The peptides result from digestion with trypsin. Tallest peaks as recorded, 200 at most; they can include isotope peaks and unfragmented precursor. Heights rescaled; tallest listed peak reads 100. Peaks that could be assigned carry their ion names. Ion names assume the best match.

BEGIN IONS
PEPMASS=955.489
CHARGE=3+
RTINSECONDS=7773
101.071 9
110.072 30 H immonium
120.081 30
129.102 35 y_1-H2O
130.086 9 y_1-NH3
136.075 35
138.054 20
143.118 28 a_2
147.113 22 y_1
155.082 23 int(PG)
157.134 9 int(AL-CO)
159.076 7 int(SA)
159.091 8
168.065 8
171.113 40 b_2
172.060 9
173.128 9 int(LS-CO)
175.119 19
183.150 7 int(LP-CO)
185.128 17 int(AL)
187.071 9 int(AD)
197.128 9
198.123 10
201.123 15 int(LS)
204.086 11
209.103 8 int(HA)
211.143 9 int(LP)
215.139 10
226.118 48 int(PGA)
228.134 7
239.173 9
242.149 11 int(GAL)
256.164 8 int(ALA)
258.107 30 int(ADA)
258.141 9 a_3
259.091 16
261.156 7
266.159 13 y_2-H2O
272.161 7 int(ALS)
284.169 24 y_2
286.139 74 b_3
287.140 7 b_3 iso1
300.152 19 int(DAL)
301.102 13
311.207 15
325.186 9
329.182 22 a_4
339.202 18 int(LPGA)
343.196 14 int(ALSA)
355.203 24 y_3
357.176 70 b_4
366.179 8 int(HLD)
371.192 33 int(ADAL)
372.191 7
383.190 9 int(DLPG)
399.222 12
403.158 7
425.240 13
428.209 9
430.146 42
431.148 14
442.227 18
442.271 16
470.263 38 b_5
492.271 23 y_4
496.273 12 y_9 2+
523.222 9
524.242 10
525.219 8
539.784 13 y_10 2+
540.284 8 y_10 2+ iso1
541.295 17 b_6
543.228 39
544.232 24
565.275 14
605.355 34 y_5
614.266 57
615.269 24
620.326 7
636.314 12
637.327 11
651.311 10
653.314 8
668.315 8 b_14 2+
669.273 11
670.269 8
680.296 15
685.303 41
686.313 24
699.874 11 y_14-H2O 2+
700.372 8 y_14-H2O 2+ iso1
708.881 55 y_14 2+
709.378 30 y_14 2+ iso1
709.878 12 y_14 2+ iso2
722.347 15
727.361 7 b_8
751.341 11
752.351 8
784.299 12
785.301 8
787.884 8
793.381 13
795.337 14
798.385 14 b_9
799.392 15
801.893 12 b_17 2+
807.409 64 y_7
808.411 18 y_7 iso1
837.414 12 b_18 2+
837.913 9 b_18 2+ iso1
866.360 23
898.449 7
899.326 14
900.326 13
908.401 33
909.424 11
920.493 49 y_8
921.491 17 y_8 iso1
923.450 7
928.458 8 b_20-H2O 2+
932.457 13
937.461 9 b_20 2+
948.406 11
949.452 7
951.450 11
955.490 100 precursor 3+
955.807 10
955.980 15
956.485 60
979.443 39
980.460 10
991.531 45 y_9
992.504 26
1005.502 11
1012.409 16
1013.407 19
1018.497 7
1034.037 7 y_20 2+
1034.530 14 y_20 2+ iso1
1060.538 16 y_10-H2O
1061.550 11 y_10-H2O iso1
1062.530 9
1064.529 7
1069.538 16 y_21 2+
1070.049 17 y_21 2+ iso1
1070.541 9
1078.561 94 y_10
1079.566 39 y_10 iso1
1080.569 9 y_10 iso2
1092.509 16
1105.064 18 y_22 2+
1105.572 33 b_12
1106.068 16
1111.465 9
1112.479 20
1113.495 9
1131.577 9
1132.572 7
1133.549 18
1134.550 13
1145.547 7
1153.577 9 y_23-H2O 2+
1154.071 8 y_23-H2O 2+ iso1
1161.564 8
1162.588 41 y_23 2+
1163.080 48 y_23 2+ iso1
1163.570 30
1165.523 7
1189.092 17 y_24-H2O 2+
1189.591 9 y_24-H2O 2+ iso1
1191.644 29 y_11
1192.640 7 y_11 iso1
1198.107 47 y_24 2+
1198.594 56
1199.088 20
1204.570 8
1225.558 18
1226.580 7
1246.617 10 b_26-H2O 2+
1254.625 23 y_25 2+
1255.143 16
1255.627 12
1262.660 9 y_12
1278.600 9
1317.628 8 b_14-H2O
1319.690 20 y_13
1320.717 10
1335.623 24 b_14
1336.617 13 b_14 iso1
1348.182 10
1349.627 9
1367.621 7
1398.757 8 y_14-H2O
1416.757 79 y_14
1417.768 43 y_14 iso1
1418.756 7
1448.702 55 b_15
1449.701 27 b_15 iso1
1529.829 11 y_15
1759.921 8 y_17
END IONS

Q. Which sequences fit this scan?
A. VADALAS(+27.99)AAGHLDDLPGALSALSDLHAHK
How sure: probable
Next best: none